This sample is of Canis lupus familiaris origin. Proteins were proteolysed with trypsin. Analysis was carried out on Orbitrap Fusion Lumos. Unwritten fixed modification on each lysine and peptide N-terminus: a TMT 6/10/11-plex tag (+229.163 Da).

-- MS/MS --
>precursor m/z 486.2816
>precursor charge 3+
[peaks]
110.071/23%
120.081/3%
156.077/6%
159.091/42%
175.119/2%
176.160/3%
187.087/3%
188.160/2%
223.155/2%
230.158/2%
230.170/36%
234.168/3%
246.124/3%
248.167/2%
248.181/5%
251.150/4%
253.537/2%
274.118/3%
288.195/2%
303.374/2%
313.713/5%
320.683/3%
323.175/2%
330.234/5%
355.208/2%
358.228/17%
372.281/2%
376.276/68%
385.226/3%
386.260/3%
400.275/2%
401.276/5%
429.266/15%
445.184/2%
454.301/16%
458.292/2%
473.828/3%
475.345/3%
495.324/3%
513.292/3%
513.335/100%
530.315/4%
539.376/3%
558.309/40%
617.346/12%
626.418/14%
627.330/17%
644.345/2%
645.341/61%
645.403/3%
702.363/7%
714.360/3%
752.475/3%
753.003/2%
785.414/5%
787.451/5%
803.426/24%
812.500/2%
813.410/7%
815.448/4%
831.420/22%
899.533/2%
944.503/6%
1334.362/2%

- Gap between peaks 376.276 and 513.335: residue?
  gap=137.059; residue=histidine (H); residue mass=137.059

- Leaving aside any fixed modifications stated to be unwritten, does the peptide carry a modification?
  No, none.

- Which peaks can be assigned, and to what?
  imm. H = 110.071, imm. W = 159.091, int LH-CO = 223.155, whole tag = 230.170, int SW-CO = 246.124, int LH = 251.150, int SW = 274.118, y3 2+ = 313.713, a1 = 330.234, b1 = 358.228, y1 = 376.276, a2 = 401.276, b2 = 429.266, y2-H2O = 495.324, y2 = 513.335, a3 = 530.315, b3 = 558.309, a4 = 617.346, y3 = 626.418, b4-H2O = 627.330, b4 = 645.341, a5 = 803.426, y4 = 812.500, b5-H2O = 813.410, b5 = 831.420, y5 = 899.533, b6 = 944.503

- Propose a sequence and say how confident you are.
  - QAESWLHK (0.99)

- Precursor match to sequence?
  Computed m/z 486.2819, giving -0.7 ppm error.

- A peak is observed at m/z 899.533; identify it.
  The ion y5 accounts for m/z 899.533: the last 5 residues (SWLHK), charge 1+.

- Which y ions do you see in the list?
  y1, y2, y3, y4 and y5.